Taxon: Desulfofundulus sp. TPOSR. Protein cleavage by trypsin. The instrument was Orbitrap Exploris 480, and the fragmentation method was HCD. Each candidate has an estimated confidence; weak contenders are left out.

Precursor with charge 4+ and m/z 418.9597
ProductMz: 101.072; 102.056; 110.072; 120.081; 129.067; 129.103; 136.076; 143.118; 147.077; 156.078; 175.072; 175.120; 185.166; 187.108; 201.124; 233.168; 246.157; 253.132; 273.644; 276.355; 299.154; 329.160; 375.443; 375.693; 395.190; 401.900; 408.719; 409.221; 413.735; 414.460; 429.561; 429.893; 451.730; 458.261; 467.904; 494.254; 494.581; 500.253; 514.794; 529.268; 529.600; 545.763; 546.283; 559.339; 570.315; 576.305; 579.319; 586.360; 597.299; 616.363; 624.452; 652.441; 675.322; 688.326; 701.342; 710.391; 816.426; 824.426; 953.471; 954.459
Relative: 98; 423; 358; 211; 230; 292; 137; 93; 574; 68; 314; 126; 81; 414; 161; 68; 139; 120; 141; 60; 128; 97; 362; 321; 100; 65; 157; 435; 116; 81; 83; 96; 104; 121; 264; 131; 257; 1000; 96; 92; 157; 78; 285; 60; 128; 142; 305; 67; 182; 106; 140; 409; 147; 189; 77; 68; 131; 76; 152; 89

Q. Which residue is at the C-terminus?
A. The residue is arginine (R).

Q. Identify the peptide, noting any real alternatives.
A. SSPDRLDLNEHYAR (very strong)

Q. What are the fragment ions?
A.
- 102.056: immonium E
- 110.072: immonium H
- 136.076: immonium Y
- 147.077: a2
- 175.072: b2
- 175.120: y1
- 246.157: y2
- 273.644: y4++
- 329.160: y5-H2O++
- 375.443: y12++++
- 375.693: y12++++ isotope
- 395.190: y6++
- 409.221: y3
- 414.460: p-H2O++++
- 429.561: y10+++
- 429.893: y10+++ isotope
- 451.730: y7++
- 467.904: y11+++
- 500.253: y12+++
- 529.268: y13+++
- 529.600: y13+++ isotope
- 546.283: y4
- 597.299: internal-PDRLD
- 675.322: y5
- 701.342: y11++
- 710.391: internal-PDRLDL